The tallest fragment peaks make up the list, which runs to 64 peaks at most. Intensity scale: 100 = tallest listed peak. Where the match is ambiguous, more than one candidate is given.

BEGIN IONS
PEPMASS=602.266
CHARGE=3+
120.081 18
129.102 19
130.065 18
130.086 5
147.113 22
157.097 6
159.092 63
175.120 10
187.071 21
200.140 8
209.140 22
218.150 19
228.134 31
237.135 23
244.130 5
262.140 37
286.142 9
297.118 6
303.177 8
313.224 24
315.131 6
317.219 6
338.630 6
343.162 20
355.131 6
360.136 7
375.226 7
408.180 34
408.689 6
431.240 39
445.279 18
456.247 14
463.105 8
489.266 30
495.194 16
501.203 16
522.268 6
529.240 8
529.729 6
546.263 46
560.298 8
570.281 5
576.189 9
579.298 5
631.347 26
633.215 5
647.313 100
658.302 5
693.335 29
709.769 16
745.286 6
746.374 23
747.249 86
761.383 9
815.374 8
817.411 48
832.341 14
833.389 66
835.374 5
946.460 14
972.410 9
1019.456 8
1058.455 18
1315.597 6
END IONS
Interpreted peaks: 175.120 -> y1 +R, 303.177 -> y2 +Q, 431.240 -> y3 +Q, 546.263 -> y4 +D, 647.313 -> y5 +T, 833.389 -> y6 +W, 1019.456 -> y8 +GE, 157.097 -> b2 +VG, 286.142 -> b3 +E, 529.240 -> b5 +WG, 972.410 -> b10, 815.374 -> y6-H2O, 408.689 -> y6-NH3++, 129.102 -> a2, 315.131 -> int(GAGE), 159.092 -> Imm-W
Plausible peptides:
1) VGEWGAGEGEWTDQQR - 99%
Intensity explained: 34%; Stretches of unproven order: V1-G2, W4-G5, A6-E8, G9-E10

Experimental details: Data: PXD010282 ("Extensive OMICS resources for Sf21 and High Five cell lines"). Species listed for the study: Spodoptera frugiperda and Trichoplusia ni. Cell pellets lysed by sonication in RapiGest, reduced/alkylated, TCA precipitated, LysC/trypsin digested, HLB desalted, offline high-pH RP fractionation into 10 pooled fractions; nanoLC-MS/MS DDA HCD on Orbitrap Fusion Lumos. Recorded for this sample: strain: High Five; material: cells; extract: tryptic peptides, high pH reversed-phase prefractionated; method: MaxQuant Andromeda peak list, HCD FTMS. The peptides come from proteins digested with trypsin. The software merged each recognised isotope cluster into one peak at charge 1.